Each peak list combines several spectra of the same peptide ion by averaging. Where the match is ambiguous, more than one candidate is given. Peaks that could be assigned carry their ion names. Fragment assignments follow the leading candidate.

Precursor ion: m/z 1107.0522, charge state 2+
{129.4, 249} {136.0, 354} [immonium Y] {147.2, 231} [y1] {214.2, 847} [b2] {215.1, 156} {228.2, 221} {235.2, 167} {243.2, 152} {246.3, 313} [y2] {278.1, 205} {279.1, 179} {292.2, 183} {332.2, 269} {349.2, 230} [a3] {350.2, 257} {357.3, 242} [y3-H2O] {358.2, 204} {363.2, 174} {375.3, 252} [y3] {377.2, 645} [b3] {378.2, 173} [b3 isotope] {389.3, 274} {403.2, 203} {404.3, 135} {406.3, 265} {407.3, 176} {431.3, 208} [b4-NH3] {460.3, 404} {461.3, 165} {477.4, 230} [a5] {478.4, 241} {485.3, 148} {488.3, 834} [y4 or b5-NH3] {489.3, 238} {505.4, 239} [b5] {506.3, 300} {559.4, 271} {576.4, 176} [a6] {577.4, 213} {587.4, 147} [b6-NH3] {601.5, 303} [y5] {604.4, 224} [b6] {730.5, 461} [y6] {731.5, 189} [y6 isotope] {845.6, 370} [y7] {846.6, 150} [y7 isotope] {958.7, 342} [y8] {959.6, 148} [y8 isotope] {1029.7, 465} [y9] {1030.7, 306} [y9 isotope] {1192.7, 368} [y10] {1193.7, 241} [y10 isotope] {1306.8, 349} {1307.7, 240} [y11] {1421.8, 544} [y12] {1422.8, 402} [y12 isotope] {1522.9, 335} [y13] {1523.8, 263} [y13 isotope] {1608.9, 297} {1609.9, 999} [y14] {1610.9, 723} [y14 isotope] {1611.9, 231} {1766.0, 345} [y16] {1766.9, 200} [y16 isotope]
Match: VNYAGVSTNN[Deamidated]YALDEILEVK, probability 0.55 or VNYAGVSTN[Deamidated]NYALDEILEVK, probability 0.40
Same sequence; the site is what is uncertain.

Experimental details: In terms of species, the sample is from Zea mays. Fragment ions were generated by HCD. Fragments were measured at unit resolution, so match them within 0.5 m/z.